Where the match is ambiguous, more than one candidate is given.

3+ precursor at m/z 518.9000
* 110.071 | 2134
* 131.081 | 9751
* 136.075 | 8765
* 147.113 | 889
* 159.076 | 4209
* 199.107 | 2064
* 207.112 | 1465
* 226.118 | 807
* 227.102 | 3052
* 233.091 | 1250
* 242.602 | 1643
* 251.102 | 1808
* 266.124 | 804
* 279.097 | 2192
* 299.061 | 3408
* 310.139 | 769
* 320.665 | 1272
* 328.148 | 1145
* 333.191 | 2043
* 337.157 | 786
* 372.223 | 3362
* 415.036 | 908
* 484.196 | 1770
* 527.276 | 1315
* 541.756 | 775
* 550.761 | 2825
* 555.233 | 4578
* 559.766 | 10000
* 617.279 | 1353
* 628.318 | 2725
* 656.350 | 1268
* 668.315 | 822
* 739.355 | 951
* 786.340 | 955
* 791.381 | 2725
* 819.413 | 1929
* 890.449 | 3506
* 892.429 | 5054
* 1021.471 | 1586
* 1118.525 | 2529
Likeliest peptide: SAYDPETYTGHWK - firm
Modified residues: none; Chemical formula: C71H95N17O23; Mass error: -0.3 ppm; Share of listed intensity explained: 68%; Order not shown by the fragments: S1-A2, G10-H11
Explained peaks:
* 110.071 = Imm-H
* 131.081 = a2
* 136.075 = Imm-Y
* 147.113 = y1
* 159.076 = b2
* 199.107 = int PE-CO
* 227.102 = int PE
* 251.102 = int YD-CO
* 279.097 = int YD
* 310.139 = int PET-H2O
* 328.148 = int PET
* 333.191 = y2
* 527.276 = y4
* 550.761 = y9-H2O^2
* 559.766 = y9^2
* 617.279 = y10^2
* 628.318 = y5
* 791.381 = y6
* 892.429 = y7
* 1021.471 = y8
* 1118.525 = y9

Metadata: The biological source of the sample is Homo sapiens. Dissociation method: HCD.